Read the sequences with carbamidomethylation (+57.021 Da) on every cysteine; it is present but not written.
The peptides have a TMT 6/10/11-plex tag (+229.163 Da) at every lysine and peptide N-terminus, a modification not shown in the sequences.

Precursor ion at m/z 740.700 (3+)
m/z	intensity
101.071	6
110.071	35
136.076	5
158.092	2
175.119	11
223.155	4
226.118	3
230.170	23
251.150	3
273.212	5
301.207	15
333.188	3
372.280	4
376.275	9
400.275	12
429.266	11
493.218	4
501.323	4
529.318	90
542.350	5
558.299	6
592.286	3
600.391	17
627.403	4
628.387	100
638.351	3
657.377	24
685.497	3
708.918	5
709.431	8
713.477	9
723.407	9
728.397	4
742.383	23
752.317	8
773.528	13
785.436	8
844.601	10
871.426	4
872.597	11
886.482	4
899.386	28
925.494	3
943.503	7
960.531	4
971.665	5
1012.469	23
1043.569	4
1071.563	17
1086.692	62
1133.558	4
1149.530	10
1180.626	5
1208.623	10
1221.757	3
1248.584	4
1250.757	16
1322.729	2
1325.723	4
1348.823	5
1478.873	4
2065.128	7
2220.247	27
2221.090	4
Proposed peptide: AQLDQTGQHLFCVCGTR
Confidence in the match: high
Modifications: only the fixed ones
Formula: C90[13C]4H151N28[15N]O29S2
Calculated monoisotopic mass: 2219.0778 Da
Share of listed intensity explained: 35%
Bonds covered: 15 of 16
Protein: Transducin beta-like protein 3 (TBL3, Q12788)
Location: 30-46
Precursor neutral mass: 2219.078 Da
Order not fixed by the main ion series: G15-T16
Peak labels:
ion	m/z
immonium Q	101.071
immonium H	110.071
y1-NH3	158.092
y1	175.119
whole tag	230.170
a1	273.212
b1	301.207
y3	333.188
b2	429.266
y4	493.218
b3	542.350
y5	592.286
b4	657.377
y6	752.317
b5	785.436
b6	886.482
y7	899.386
b7-H2O	925.494
b7	943.503
y8	1012.469
a8	1043.569
b8	1071.563
y9	1149.530
a9	1180.626
b9	1208.623

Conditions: Organism of origin: Homo sapiens. Conditions of this sample: material: esophageal biopsy; multiplexed: Barrett's esophagus, paired adjacent normal and non-Barrett's control biopsies. The digesting enzyme was trypsin. MS instrument: Q Exactive HF-X. Where isotope peaks gave a fragment's charge, it was converted to its singly charged m/z.